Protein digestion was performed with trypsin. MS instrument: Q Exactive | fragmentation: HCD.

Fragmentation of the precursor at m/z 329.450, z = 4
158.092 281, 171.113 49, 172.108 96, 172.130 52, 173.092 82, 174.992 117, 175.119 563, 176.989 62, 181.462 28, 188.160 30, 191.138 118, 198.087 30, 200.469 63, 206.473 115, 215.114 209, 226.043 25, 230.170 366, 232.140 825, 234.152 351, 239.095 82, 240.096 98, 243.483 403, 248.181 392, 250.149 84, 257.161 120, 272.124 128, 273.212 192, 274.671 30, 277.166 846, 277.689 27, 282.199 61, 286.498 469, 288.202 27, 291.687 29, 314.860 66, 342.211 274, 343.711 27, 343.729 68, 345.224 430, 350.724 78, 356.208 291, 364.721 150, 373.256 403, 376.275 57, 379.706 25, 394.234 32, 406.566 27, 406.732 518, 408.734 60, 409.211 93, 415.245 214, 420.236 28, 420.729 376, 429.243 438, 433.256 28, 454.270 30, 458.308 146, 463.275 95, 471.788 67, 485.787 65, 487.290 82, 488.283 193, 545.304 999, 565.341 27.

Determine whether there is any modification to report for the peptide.
Yes, record a TMT 6/10/11-plex tag on the N-terminus.

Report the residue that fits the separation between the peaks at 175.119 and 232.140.
The gap is 57.021, which matches glycine (G), residue mass 57.021.

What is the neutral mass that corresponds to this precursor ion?
1313.771 Da, i.e. (m/z − 1.00728) × 4.

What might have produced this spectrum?
[TMT6plex]-RRGEELIGR (very strong, 99%)

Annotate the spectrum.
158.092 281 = y1-NH3, 171.113 49 = internal IG, 172.108 96 = unassigned, 172.130 52 = unassigned, 173.092 82 = unassigned, 174.992 117 = unassigned, 175.119 563 = y1, 176.989 62 = unassigned, 181.462 28 = b2+++, 188.160 30 = unassigned, 191.138 118 = unassigned, 198.087 30 = unassigned, 200.469 63 = b3+++, 206.473 115 = unassigned, 215.114 209 = y2-NH3, 226.043 25 = unassigned, 230.170 366 = intact tag, 232.140 825 = y2, 234.152 351 = unassigned, 239.095 82 = unassigned, 240.096 98 = unassigned, 243.483 403 = b4+++, 248.181 392 = unassigned, 250.149 84 = unassigned, 257.161 120 = unassigned, 272.124 128 = unassigned, 273.212 192 = unassigned, 274.671 30 = unassigned, 277.166 846 = unassigned, 277.689 27 = unassigned, 282.199 61 = unassigned, 286.498 469 = b5+++, 288.202 27 = unassigned, 291.687 29 = b3-NH3++, 314.860 66 = unassigned, 342.211 274 = unassigned, 343.711 27 = unassigned, 343.729 68 = unassigned, 345.224 430 = y3, 350.724 78 = unassigned, 356.208 291 = b4-NH3++, 364.721 150 = b4++, 373.256 403 = unassigned, 376.275 57 = unassigned, 379.706 25 = unassigned, 394.234 32 = unassigned, 406.566 27 = unassigned, 406.732 518 = unassigned, 408.734 60 = unassigned, 409.211 93 = unassigned, 415.245 214 = unassigned, 420.236 28 = b5-H2O++, 420.729 376 = b5-NH3++, 429.243 438 = b5++, 433.256 28 = unassigned, 454.270 30 = unassigned, 458.308 146 = y4, 463.275 95 = unassigned, 471.788 67 = unassigned, 485.787 65 = b6++, 487.290 82 = unassigned, 488.283 193 = unassigned, 545.304 999 = unassigned, 565.341 27 = unassigned.

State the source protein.
Microtubule-actin cross-linking factor 1, isoforms 6/7 (MACF1, O94854), residues 2080 to 2088.

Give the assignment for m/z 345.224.
m/z 345.224 corresponds to y3, i.e. the last 3 residues (IGR), charge 1+.